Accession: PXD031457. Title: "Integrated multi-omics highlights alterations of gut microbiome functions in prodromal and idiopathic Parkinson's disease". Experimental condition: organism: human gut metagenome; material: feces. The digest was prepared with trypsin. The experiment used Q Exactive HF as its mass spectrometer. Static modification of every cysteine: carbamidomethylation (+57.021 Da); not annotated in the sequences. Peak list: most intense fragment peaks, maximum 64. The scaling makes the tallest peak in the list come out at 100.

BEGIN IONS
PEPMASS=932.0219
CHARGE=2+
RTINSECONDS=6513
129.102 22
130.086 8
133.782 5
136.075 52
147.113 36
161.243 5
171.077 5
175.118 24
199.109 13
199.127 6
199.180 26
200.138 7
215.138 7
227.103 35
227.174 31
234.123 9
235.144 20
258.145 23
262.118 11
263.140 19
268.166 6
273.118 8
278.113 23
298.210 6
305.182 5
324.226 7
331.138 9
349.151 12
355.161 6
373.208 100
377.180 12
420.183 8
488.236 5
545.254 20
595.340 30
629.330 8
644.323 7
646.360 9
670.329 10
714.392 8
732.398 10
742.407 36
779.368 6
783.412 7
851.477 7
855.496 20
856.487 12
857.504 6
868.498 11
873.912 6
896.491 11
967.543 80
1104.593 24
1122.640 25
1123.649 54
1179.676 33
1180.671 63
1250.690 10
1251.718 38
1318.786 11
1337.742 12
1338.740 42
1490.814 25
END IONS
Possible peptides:
1. LLASNFLHPILVGDPEK | confident
Modified residues: none
Chemical formula: C87H139N21O24
Precursor mass error: -0.5 ppm
Bonds covered: 10 of 16
Order taken from the database: S4-F6, P9-L11, P15-E16
Ion assignments: 129.102 y(1)-H2O | 130.086 y(1)-NH3 | 147.113 y(1) | 199.180 a(2) | 227.174 b(2) | 258.145 y(2)-H2O | 273.118 int ASN | 298.210 b(3) | 324.226 int PIL | 331.138 int SNF-H2O | 349.151 int SNF | 373.208 y(3) | 420.183 int ASNF | 488.236 y(4) | 545.254 y(5) | 595.340 int PILVGD | 629.330 b(6)-NH3 | 644.323 y(6) | 646.360 b(6) | 742.407 b(7)-NH3 | 783.412 y(14)^2 | 868.498 a(8) | 896.491 b(8) | 967.543 y(9) | 1104.593 y(10) | 1318.786 b(12) | 1490.814 b(14)